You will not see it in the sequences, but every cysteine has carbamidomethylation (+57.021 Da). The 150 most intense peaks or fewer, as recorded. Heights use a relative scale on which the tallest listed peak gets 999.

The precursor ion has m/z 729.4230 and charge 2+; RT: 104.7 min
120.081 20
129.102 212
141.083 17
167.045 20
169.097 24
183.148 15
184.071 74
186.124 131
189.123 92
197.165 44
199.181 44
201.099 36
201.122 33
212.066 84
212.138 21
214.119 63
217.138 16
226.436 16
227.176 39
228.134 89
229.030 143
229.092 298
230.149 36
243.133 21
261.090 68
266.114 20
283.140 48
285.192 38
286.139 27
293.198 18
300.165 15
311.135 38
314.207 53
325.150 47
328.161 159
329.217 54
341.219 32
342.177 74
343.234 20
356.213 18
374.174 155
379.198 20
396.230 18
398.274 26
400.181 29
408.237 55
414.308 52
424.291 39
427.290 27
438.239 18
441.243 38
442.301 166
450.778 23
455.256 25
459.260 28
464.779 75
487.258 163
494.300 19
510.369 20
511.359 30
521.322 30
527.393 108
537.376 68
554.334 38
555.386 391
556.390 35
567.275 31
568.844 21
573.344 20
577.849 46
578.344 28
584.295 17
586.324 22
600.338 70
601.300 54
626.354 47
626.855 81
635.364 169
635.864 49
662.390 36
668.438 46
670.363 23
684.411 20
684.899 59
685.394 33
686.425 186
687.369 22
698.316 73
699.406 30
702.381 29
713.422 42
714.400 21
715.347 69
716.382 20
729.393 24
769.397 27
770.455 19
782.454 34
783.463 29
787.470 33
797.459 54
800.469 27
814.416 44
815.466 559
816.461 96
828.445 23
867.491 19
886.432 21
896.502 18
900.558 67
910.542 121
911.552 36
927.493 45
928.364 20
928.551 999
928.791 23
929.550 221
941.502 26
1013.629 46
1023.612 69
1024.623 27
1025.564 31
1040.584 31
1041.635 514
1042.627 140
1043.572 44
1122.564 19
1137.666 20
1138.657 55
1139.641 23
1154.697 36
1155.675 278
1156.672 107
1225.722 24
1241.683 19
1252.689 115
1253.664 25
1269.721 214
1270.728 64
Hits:
1. KTVLIMELINNVA, probability 0.99
Mods: none
Backbone bonds with an ion: 11 of 12
Protein's organism: Homo sapiens
Order not fixed by the main ion series: K1-T2
Peak labels: 186.12 -> int NV-28; 189.12 -> y2; 199.18 -> int LI-28; 201.10 -> int NN-28; 201.12 -> int TV; 212.14 -> b2-18; 214.12 -> int NV; 227.18 -> int LI; 228.13 -> int IN; 229.09 -> int NN; 230.15 -> b2; 243.13 -> int EL; 261.09 -> int ME; 286.14 -> y3-17; 314.21 -> int TVL; 328.16 -> int NNV; 329.22 -> b3; 341.22 -> int LIN; 342.18 -> int INN; 374.17 -> int IME; 400.18 -> y4-17; 408.24 -> b7^2+; 414.31 -> a4; 424.29 -> b4-18; 427.29 -> int TVLI; 441.24 -> int INNV; 442.30 -> b4; 464.78 -> b8^2+; 487.26 -> int LIME; 521.32 -> b9^2+; 527.39 -> a5; 537.38 -> b5-18; 555.39 -> b5; 556.39 -> b5 13C; 626.35 -> y6-17; 626.86 -> b11-17^2+; 635.36 -> b11^2+; 635.86 -> b11^2+ 13C; 684.90 -> b12^2+; 686.43 -> b6; 787.47 -> a7; 797.46 -> b7-18; 815.47 -> b7; 886.43 -> y8-17; 900.56 -> a8; 910.54 -> b8-18; 911.55 -> b8-18 13C; 928.55 -> b8; 929.55 -> b8 13C; 1041.64 -> b9; 1137.67 -> b10-18; 1138.66 -> b10-17; 1155.68 -> b10; 1156.67 -> b10 13C; 1252.69 -> b11-17; 1269.72 -> b11; 1270.73 -> b11 13C

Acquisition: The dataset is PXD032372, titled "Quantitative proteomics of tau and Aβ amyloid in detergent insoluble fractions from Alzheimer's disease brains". The sample was prepared from Homo sapiens. Recorded for this sample: material: frontal cortex; clinical group: Alzheimer's disease. Enzymatic digestion was performed using Lys-N. The fragmentation method was HCD, and the measurements were made on Orbitrap Eclipse.